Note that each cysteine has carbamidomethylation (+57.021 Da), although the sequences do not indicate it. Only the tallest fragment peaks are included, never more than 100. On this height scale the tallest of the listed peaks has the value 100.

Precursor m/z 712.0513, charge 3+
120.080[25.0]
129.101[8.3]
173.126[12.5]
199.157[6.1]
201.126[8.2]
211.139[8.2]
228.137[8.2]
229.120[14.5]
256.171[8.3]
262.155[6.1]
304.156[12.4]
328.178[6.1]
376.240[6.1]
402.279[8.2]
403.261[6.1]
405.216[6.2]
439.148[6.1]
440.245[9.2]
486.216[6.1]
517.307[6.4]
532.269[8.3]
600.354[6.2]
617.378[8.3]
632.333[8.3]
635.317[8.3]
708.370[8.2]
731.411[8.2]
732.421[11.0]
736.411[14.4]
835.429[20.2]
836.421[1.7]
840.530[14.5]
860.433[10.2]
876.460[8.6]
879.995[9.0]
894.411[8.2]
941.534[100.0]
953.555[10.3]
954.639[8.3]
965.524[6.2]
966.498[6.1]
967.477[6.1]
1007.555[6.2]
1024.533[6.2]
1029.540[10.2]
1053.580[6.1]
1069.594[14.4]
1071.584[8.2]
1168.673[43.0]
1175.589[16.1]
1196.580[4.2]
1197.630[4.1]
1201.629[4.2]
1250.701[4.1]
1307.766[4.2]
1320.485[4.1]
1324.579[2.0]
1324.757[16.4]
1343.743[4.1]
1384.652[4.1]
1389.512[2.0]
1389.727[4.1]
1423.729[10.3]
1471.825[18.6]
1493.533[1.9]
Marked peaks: 402.28: y3; 517.31: y4; 632.33: y5; 731.41: y6; 941.53: y8; 1069.59: y9; 1168.67: y10; 1324.76: y12; 1471.83: y13; 736.41: y13++; 880.00: y16++; 229.12: b2; 966.50: b9; 129.10: y1-H2O; 1250.70: y11-NH3; 1175.59: b11-H2O; 201.13: a2; 405.22: int SIFG; 120.08: imm(F)
Potential peptides:
1) IDFSSIFGVVQPIVDDVRK: 90%
Molecular formula: C98H156N24O29
Theoretical neutral mass: 2133.1470 Da
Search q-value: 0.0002
Taxon: Cucumis melo
Observed mass: 2133.132 Da
Stretches of unproven order: I1-D2, S4-I6, G8-V9, P12-I13, V17-K19

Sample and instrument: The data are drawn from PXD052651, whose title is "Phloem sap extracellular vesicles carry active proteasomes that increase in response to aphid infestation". Organism of origin: Cucumis melo var. momordica. The study characterises the proteome of extracellular vesicles isolated from melon phloem sap and asks how it changes in response to aphid infestation. Vesicle samples from aphid-infested and non-infested plants were analysed; each run holds two pooled samples, with two runs per condition. The sample: material: phloem sap extracellular vesicles. Digestion was done with trypsin. The measurements were made on TripleTOF 5600.